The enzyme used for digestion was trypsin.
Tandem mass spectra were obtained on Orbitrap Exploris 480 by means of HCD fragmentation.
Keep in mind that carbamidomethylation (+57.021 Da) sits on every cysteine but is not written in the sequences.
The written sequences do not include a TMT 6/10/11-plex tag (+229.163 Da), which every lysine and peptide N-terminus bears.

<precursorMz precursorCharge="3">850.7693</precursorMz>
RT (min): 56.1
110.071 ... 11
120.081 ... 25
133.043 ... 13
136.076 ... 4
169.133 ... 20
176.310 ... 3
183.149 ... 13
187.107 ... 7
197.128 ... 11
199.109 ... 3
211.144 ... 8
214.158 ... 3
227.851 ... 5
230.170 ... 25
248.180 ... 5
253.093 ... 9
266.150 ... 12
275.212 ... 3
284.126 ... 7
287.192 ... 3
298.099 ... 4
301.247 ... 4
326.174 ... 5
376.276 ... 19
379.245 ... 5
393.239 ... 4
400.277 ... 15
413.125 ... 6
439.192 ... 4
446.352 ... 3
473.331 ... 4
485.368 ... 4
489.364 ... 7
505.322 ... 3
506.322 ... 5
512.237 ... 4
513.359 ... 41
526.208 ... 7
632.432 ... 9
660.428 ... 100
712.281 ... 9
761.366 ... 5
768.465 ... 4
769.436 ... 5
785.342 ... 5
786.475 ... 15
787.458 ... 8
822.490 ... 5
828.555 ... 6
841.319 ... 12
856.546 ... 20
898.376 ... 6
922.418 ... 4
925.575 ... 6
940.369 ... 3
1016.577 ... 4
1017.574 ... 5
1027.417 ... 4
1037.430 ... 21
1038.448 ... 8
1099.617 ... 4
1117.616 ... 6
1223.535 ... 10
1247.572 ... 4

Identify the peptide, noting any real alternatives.
GLLFPVCTPLPVEGELCHDPA (confidence 99%)

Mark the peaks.
b4 660.428; b3 513.359; immonium F 120.081; intact tag 230.170; internal PV-CO 169.133; b6 856.546; b2 400.277; internal PL-CO 183.149; immonium C(cam) 133.043; immonium H 110.071; internal PV 197.128; y11 1223.535; internal HD 253.093; a4 632.432; internal PL 211.144; y2 187.107; y3-H2O 284.126; internal LCHD 526.208; internal CHD 413.125; y8 898.376; a6 828.555; b8 1117.616; internal PVE 326.174; b7 iso1 1017.574; a3 485.368; internal CH 298.099; internal PVEGE 512.237; b8-H2O 1099.617; y4 439.192; b7 1016.577; y9 1027.417; b1 287.192; internal TP 199.109

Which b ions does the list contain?
b1, b2, b3, b4, b6, b7 and b8.

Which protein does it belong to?
Dickkopf-related protein 3 (DKK3, Q9UBP4), residues 225 to 245.